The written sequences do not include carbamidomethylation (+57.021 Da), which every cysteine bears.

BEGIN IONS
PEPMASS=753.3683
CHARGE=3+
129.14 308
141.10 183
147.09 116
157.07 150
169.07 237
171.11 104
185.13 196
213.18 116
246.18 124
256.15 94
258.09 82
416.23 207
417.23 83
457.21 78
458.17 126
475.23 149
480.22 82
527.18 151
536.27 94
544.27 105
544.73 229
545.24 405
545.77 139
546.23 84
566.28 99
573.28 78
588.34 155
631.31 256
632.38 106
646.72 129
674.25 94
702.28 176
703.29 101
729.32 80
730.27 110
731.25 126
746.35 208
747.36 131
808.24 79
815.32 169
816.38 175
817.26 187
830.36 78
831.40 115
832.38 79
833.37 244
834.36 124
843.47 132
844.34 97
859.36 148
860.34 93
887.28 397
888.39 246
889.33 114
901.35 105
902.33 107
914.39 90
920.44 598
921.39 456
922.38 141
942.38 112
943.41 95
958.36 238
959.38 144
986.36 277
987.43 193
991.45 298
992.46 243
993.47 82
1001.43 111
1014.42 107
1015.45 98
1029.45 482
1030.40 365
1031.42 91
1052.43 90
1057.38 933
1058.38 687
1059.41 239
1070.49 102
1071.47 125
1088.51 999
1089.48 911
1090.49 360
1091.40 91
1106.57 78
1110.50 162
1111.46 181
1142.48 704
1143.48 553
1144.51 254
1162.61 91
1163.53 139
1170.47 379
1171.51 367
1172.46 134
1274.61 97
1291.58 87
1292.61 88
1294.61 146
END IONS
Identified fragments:
147.09: y1 +K
246.18: y2 +V
416.23: y4 +GL
544.27: y5 +Q
631.31: y6 +S
746.35: y7 +D
833.37: y8 +S
920.44: y9 +S
991.45: y10 +A
1088.51: y11 +P
545.24: y11++
1001.43: y20++
157.07: b2 +GV
258.09: b3 +T
702.28: b7
887.28: b9 +NA
986.36: b10 +V
1057.38: b11 +A
1170.47: b12 +L
729.32: y7-NH3
674.25: a7
958.36: a10
129.14: a2 or y1-H2O
816.38: y8-NH3 or b8
417.23: y4 M+1
632.38: y6 M+1
703.29: b7 M+1
747.36: y7 M+1
834.36: y8 M+1
888.39: b9 M+1
987.43: b10 M+1
1058.38: b11 M+1
Peptide matches: {"GVTSGYDNAVALPASSDSQGLVK plus a sodium ion in place of a proton (+21.982 Da), site not determined": "very likely"}
Source protein: Photosystem II extrinsic protein O (Tery_3917, Q10XS5); Location: 189-211; Protein's organism: Trichodesmium erythraeum; Observed mass: 2257.083 Da

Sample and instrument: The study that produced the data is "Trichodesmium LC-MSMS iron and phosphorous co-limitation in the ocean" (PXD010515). Sample organism: Trichodesmium erythraeum IMS101. Digestion was done with trypsin. The spectra were recorded on Orbitrap Fusion. MS2 resolution: low (0.5 m/z tolerance).